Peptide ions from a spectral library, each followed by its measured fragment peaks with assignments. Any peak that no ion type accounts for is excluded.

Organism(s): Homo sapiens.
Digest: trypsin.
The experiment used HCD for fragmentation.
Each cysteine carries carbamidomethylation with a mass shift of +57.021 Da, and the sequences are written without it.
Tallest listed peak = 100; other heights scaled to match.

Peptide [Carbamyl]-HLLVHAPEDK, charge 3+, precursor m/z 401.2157
129.102 76 = y1-H2O
130.086 51 = y1-NH3
147.113 59 = y1
153.077 30 = a1
181.072 30 = b1
244.621 17 = y4²⁺
245.113 10 = y2-NH3
262.140 83 = y2
294.156 47 = b2
308.171 9 = int(VHA)
322.189 13 = b5²⁺
342.129 51 = int(PED)
348.669 29 = y6²⁺
350.218 11 = int(LVH)
373.171 26 = y3-H2O
391.182 18 = y3
407.240 46 = b3
413.166 11 = int(APED)
463.302 63 = int(LLVH)
488.235 100 = y4
506.310 26 = b4
559.272 44 = y5
696.331 11 = y6
Probability: 99%

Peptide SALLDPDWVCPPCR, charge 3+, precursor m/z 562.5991
131.082 13 = a2
133.043 24 = immonium C(cam)
159.077 12 = b2
159.092 29 = immonium W
175.119 7 = y1
199.181 4 = int(LL-CO)
213.087 10 = int(DP)
227.176 2 = int(LL)
258.091 2 = int(CP)
265.131 16 = y4²⁺
272.161 20 = b3
328.115 4 = int(DPD)
342.202 5 = int(LLD)
345.147 9 = y5²⁺
385.245 5 = b4
399.167 15 = int(PDW)
432.203 20 = y3
498.235 6 = int(PDWV)
500.272 10 = b5
512.229 4 = y4-NH3
514.193 6 = int(DPDW)
529.256 100 = y4
593.760 5 = y9²⁺
594.261 5 = y9²⁺ M+1
672.260 2 = y5-NH3
689.287 100 = y5
712.352 7 = b7
788.355 19 = y6
880.419 2 = b8-H2O
898.432 21 = b8
974.432 5 = y7
997.497 5 = b9
Probability: 99%

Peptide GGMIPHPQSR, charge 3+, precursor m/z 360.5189
104.053 39 = immonium M
110.072 19 = immonium H
115.051 11 = b2
161.075 5 = int(GM-CO)
175.119 6 = y1
183.149 2 = int(IP-CO)
189.070 3 = int(GM)
207.124 8 = int(PH-CO)
211.144 2 = int(IP)
217.137 20 = int(MI-CO)
218.096 1 = a3
226.119 2 = int(PQ)
235.119 51 = int(PH)
244.135 9 = y4²⁺
245.132 3 = int(MI)
246.091 8 = b3
262.152 2 = y2
303.659 4 = y5-H2O²⁺
312.664 29 = y5²⁺
348.203 2 = int(IPH)
390.210 3 = y3
417.733 15 = y7²⁺
470.236 2 = y4-NH3
487.263 100 = y4
624.323 12 = y5
721.375 21 = y6
Probability: 99%

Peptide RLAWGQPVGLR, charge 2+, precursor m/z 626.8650
112.087 8 = immonium R-NH3
143.117 5 = int(GL-CO)
157.108 12 = y1-H2O
158.092 9 = y1-NH3
169.133 5 = int(PV-CO)
171.112 4 = int(GL)
175.118 35 = y1
185.127 4 = int(LA)
197.128 4 = int(PV)
253.165 6 = b2-NH3
254.149 5 = int(PVG)
270.191 3 = b2
271.175 4 = y5²⁺
328.197 10 = y3-NH3
341.230 3 = b3
524.317 8 = y5-NH3
527.310 4 = b4
541.344 13 = y5
584.328 6 = b5
617.860 11 = parent-H2O²⁺
618.352 100 = parent-NH3²⁺
684.393 7 = a6
695.361 9 = b6-NH3
712.386 39 = b6
726.423 13 = y7
880.513 10 = a8
908.509 12 = b8
912.504 12 = y8
948.504 4 = b9-NH3
965.528 14 = b9
983.538 24 = y9
1050.617 21 = a10
1078.612 11 = b10
1096.621 23 = y10
Probability: 99%